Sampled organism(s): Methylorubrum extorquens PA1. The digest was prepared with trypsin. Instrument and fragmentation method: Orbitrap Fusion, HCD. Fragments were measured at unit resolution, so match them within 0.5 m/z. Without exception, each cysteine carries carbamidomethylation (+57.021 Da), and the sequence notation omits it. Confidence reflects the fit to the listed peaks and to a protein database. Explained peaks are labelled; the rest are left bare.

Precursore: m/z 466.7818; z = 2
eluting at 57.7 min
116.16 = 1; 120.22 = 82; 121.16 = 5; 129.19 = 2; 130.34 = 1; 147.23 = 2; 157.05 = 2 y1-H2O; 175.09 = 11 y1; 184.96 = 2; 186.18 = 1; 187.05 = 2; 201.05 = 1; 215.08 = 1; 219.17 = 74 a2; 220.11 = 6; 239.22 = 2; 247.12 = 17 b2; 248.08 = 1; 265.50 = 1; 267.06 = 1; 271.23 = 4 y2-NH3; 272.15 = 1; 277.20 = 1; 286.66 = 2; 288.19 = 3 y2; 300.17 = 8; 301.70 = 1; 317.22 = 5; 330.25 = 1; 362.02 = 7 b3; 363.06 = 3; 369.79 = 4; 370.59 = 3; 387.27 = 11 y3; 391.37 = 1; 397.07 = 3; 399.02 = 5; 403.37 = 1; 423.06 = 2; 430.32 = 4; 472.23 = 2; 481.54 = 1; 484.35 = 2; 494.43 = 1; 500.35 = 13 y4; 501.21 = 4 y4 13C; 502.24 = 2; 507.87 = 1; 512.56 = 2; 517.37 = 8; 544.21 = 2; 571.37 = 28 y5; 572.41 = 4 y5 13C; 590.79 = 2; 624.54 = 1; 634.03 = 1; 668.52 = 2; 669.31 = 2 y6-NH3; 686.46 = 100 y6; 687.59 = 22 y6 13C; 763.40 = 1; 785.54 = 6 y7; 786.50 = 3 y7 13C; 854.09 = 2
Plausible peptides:
* FVDAIVIR	near certain, 99%
Mods: none
Calculated monoisotopic mass: 931.5491 Da
Mass error: -0.1 ppm
Cleavages seen: 7 of 7